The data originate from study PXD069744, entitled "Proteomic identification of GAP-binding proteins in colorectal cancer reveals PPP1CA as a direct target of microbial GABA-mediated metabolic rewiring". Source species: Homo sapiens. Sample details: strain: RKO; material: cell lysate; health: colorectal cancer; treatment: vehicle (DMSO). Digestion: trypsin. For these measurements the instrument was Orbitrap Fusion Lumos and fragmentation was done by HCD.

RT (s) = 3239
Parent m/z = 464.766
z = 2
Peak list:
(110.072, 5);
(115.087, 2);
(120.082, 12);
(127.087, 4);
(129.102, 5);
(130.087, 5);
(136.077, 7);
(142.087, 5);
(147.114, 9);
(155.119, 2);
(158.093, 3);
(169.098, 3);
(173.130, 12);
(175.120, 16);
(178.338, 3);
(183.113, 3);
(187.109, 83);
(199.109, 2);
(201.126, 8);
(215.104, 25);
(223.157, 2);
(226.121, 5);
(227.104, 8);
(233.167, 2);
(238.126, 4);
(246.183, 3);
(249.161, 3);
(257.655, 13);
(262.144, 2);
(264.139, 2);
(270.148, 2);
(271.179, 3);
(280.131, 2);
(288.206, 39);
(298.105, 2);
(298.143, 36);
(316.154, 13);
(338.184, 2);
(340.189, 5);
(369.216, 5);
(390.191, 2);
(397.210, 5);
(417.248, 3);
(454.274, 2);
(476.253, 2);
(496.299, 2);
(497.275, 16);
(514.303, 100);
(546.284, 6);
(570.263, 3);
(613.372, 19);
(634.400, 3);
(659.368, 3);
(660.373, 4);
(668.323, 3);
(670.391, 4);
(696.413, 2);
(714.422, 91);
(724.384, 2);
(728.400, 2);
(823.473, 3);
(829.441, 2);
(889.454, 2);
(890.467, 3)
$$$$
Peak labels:
- y4, 514.303
- y6, 714.422
- a2, 187.109
- y2, 288.206
- b3-H2O, 298.143
- b2, 215.104
- y5, 613.372
- y4-NH3, 497.275
- y1, 175.120
- y4++, 257.655
- b3, 316.154
- int. VT-CO, 173.130
- int. PE, 227.104
- int. VT, 201.126
- b4-H2O, 397.210
- int. PEL, 340.189
- y3, 417.248
- int. VT-H2O, 183.113
- y2-NH3, 271.179
- y1-NH3, 158.093
- int. PE-CO, 199.109
- y6-H2O, 696.413
Top candidate: DVTVPELR
Estimated probability: 0.90
Alternative assignments: -
PTMs: none | Formula: C40H69N11O14 | Bonds covered: 6 of 7 | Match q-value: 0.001 | Protein: NADPH:adrenodoxin oxidoreductase, mitochondrial (FDXR, P22570) | Location: 116-123